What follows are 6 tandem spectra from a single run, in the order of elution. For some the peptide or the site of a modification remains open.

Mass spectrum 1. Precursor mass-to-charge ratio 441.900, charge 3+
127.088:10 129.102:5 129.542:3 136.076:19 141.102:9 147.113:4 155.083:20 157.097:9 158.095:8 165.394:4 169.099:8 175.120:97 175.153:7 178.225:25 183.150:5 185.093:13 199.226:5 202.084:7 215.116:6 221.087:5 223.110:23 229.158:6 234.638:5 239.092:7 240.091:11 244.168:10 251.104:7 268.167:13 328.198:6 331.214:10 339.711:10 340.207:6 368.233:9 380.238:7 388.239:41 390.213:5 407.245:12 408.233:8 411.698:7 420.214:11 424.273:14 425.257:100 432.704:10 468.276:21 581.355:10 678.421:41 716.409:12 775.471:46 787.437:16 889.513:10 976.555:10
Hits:
  PSYSNPPLHGVR [confident, 99%]
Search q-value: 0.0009 | From protein: Uncharacterized protein (I4F81_004510, A0ACC3BWH6) | Residues whose order the peaks leave open: P1-S2, G10-V11
Fragment matches: imm(Y) at 136.076; a2 at 157.097; y1-NH3 at 158.095; y1 at 175.120; b2 at 185.093; y4 2+ at 234.638; y3 at 331.214; y6 2+ at 339.711; y7 2+ at 388.239; int LHGV at 407.245; y4 at 468.276; y5 at 581.355; y6 at 678.421; y7 at 775.471; y8 at 889.513; y9 at 976.555

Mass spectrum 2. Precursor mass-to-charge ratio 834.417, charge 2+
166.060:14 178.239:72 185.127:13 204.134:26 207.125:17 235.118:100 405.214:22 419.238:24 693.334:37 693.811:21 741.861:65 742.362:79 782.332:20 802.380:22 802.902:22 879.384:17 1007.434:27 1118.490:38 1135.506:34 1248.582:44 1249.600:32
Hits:
  LAPHIQQVDMESNGK with an M+1 precursor [confident, 99%]
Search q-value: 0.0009 | From protein: Uncharacterized protein (I4F81_005154, A0ACC3BY12) | Residues whose order the peaks leave open: L1-A2, V8-E11, S12-N13, G14-K15
Fragment matches: b2 at 185.127; y2 at 204.134; int PH-CO at 207.125; int PH at 235.118; y4 at 405.214; b4 at 419.238; y12 2+ at 693.334; y13 2+ at 741.861; y13 2+ 13C at 742.362; y8 at 879.384; y9 at 1007.434; y10-NH3 at 1118.490; y10 at 1135.506; y11 at 1248.582

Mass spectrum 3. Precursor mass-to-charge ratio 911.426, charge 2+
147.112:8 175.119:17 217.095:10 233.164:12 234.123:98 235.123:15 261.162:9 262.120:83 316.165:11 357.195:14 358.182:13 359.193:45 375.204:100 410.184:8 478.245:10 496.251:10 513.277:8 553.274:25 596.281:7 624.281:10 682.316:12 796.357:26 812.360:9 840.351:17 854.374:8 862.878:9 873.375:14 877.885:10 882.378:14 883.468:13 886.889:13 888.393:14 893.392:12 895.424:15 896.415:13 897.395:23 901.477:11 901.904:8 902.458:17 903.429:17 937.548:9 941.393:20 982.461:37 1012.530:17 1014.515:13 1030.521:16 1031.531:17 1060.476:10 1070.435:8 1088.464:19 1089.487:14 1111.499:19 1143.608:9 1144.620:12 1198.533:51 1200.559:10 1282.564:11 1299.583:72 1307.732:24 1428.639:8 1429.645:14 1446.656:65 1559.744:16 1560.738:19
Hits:
  NFLFTSESVNEGHPDK with an M+1 precursor [confident, 99%]
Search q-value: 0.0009 | Residues whose order the peaks leave open: N1-F2, P14-D15
Fragment matches: y1 at 147.112; int FL-CO at 233.164; a2 at 234.123; int FL at 261.162; b2 at 262.120; b3-H2O at 357.195; b3-NH3 at 358.182; y3 at 359.193; b3 at 375.204; y4-H2O at 478.245; y4 at 496.251; y5 at 553.274; y6 at 682.316; y7 at 796.357; y8 at 895.424; y9 at 982.461; y10 at 1111.499; y11 at 1198.533; y12-NH3 at 1282.564; y12 at 1299.583; y13-H2O at 1428.639; y13-NH3 at 1429.645; y13 at 1446.656; y14 at 1559.744; y14 13C at 1560.738

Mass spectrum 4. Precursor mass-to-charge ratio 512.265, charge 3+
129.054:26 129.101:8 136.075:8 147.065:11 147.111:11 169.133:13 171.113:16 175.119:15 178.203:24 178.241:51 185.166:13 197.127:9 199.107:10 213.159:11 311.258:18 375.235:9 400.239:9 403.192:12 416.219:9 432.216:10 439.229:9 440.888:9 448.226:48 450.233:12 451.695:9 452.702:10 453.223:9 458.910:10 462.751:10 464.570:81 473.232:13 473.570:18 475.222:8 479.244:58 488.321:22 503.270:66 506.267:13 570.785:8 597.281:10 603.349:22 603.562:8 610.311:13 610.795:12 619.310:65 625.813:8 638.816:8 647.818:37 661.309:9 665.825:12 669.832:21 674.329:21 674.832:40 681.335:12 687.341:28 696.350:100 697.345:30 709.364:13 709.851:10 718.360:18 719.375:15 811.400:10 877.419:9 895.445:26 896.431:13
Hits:
  VPTPDVSVVDLTVR with a calcium ion in place of two protons (+37.947 Da); the site is not settled [fairly confident, 90%]
Fragment matches: a2 at 169.133; y1 at 175.119; b2 at 197.127; y3 at 375.235; y13 3+ at 479.244; y4 at 488.321; precursor-H2O 3+ at 506.267; y10 2+ at 570.785; y11-H2O 2+ at 610.311; y11-NH3 2+ at 610.795; y11 2+ at 619.310; y12 2+ at 669.832; b7 at 696.350; y13-NH3 2+ at 709.851; y13 2+ at 718.360

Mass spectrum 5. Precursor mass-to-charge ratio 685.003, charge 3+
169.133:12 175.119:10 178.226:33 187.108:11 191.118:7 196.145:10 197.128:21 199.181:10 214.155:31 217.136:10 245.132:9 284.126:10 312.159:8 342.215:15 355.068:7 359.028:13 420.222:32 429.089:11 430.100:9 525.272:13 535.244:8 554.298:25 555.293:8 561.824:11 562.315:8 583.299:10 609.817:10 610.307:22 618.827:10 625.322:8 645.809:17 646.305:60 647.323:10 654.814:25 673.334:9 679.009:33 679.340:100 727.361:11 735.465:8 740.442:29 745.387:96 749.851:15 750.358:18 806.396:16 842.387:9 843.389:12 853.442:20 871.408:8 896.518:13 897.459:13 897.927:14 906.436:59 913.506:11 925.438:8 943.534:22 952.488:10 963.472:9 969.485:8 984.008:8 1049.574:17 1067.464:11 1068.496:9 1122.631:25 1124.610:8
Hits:
  QIAELGIYPAVDPLDSASR and a calcium ion in place of two protons (+37.947 Da), position not fixed by the fragments [doubtful, 30%]
Fragment matches: y1 at 175.119; a2 at 214.155; y4 at 420.222; y5 at 535.244; precursor-H2O 3+ at 679.009; precursor-NH3 3+ at 679.340; y7-H2O at 727.361; y7 at 745.387; y14 2+ at 749.851; y14 2+ 13C at 750.358; y15 2+ at 806.396; y17-NH3 2+ at 897.927; y17 2+ at 906.436

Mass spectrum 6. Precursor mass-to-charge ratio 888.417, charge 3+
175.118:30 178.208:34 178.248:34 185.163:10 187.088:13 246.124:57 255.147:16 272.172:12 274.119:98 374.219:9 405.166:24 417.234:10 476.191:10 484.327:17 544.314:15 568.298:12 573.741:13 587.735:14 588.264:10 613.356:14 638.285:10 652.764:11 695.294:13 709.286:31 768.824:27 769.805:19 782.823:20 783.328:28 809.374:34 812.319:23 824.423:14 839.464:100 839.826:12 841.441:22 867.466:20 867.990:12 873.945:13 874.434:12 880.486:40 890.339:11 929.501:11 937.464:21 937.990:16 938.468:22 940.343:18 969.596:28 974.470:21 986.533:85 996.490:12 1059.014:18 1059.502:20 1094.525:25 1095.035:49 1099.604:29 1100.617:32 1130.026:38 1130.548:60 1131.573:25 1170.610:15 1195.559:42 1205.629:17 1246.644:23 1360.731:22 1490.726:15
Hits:
  SWMAAQDQPHENFIFPEEVLPR + a sodium ion in place of a proton (+21.982 Da) (site open) [fairly confident, 90%]
Fragment matches: y1 at 175.118; a2 at 246.124; y2-NH3 at 255.147; y2 at 272.172; b2 at 274.119; b3 at 405.166; b4 at 476.191; y4 at 484.327; int PEEVL at 568.298; b10 2+ at 587.735; y5 at 613.356; b12 2+ at 709.286; b13 2+ at 782.823; b13 2+ 13C at 783.328; y7 at 839.464; b8 at 940.343; y8 at 986.533; y17 2+ at 1059.014; y18 2+ at 1094.525; y18 2+ 13C at 1095.035; y9 at 1099.604; y9 13C at 1100.617; y19 2+ at 1130.026; y20 2+ at 1195.559; y11 at 1360.731

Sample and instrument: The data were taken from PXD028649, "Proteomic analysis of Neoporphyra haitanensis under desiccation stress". The sample analysed here came from Pyropia haitanensis. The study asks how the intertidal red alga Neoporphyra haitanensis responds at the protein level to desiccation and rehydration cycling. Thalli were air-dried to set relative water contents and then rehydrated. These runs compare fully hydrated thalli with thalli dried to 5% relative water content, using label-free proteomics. Freeze-dried thalli lysed in SDT buffer, acetone-precipitated, trypsin-digested, desalted; peptides fractionated and analysed by nano-LC (Easy-nLC 1200, PepMap C18) MS/MS on an Orbitrap Fusion Lumos; label-free quantification. Sample conditions: material: thalli; treatment: desiccation to 5% relative water content. enzyme=trypsin. The peptide ions were fragmented by HCD; the mass spectrometer was Orbitrap Fusion Lumos.